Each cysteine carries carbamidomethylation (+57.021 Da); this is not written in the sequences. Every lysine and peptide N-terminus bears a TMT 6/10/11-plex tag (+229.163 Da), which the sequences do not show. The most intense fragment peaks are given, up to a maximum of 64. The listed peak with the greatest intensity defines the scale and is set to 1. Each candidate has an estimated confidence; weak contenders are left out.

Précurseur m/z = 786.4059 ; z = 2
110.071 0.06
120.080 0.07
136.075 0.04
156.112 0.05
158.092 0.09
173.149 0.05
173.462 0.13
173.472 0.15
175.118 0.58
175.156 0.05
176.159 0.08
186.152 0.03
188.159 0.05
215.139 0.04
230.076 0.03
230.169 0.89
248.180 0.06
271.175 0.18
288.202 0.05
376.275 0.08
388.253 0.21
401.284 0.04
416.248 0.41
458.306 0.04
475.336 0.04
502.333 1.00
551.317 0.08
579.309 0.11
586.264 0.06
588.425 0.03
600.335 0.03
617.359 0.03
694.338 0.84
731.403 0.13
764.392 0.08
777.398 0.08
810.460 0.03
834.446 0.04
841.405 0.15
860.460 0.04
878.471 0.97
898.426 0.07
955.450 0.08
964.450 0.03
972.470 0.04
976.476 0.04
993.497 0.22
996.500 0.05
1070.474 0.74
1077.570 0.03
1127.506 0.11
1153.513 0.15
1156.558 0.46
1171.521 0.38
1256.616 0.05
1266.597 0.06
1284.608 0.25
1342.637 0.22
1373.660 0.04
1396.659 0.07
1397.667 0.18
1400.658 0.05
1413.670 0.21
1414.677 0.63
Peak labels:
175.12: y(1) +R
288.20: y(2) +I
401.28: y(3) +I
502.33: y(4) +T
617.36: y(5) +D
731.40: y(7) +GG
878.47: y(8) +F
993.50: y(9) +D
1156.56: y(10) +Y
416.25: b(1) +W
579.31: b(2) +Y
694.34: b(3) +D
841.41: b(4) +F
898.43: b(5) +G
955.45: b(6) +G
1070.47: b(7) +D
1171.52: b(8) +T
1284.61: b(9) +I
158.09: y(1)-NH3
271.18: y(2)-NH3
600.34: y(5)-NH3
860.46: y(8)-H2O
976.48: y(9)-NH3
1153.51: b(8)-H2O
1266.60: b(9)-H2O
388.25: a(1)
551.32: a(2)
1256.62: a(9)
777.40: parent-H2O++
215.14: int TI
230.08: int GGD
120.08: imm. F
136.08: imm. Y
230.17: cleaved tag
Peptide call: WYDFGGDTIIR (near certain)
Modifications: only the fixed ones
Formula: C71[13C]4H107N16[15N]O20
From protein: L-type lectin-like domain-containing protein (CTHT_0023750, G0S517)
Residues: 49-59
Protein's organism: Chaetomium thermophilum
Observed mass: 1570.797 Da

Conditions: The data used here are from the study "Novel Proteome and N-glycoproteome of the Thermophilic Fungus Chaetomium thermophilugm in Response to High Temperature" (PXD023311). The sample was sourced from Thermochaetoides thermophila. Recorded for this sample: strain: CGMCC 3.17990; material: mycelium; medium: CCM medium; time: 3 days growth; temperature: 30, 50 and 55 °C mixed in one TMT set; fraction: 7. Proteins were proteolysed with trypsin. Instrument: Q Exactive Plus; fragmentation: HCD.